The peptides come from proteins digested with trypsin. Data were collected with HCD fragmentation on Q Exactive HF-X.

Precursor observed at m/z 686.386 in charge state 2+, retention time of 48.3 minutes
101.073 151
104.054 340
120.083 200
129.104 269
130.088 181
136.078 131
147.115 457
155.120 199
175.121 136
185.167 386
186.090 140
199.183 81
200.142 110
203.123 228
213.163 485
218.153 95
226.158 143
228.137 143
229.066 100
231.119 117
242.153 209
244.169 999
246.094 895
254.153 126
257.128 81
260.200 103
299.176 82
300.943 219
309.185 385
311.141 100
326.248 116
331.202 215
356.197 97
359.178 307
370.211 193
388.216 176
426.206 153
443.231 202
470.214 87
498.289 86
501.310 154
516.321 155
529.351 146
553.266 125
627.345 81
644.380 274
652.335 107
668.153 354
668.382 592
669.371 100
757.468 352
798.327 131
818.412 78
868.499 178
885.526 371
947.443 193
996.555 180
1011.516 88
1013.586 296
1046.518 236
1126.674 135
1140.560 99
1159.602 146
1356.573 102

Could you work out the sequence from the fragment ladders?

The precursor has m/z 686.386 and charge 2+, which gives a neutral mass of 1370.757 Da.

y ions in order from the C-terminus, measured from water plus a proton (19.018):
y1 147.115: +128.097 = K
y2 260.200: +113.085 = L/I
y4 516.321: +256.121 = a mass that would fit Q + Q
y5 644.380: +128.059 = Q
y6 757.468: +113.088 = L/I
y7 885.526: +128.058 = Q
y8 1013.586: +128.060 = Q
y9 1126.674: +113.088 = L/I
From the last y ion up to MH+: 245.09 = a gap (could be M + N, in either order)

b ladder from the N-terminus, baseline proton = 1.007:
b2 246.094: +245.087 = a gap (could be M + N, in either order)
b3 359.178: +113.084 = L/I

Partial sequence: (245.087 Da)LQQLQ(256.121 Da)LK. L = Leu or Ile.

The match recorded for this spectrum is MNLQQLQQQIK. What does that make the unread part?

245.087 = MN (calculated 245.083)
256.121 = QQ (calculated 256.117)
Total: 1370.734 Da calculated, 1370.757 Da from the precursor.

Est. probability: 99%
Fragment assignments: Imm-Q 101.07; Imm-M 104.05; y1-H2O+ 129.10; y1-NH3+ 130.09; y1+ 147.12; b2-NH3+ 229.07; b2+ 246.09; y2+ 260.20; int. NLQ 356.20; b3+ 359.18; int. LQQ 370.21; b4-NH3+ 470.21; y4+ 516.32; y5+ 644.38; y6+ 757.47; y7-NH3+ 868.50; y7+ 885.53; y8-NH3+ 996.56; y8+ 1013.59; y9+ 1126.67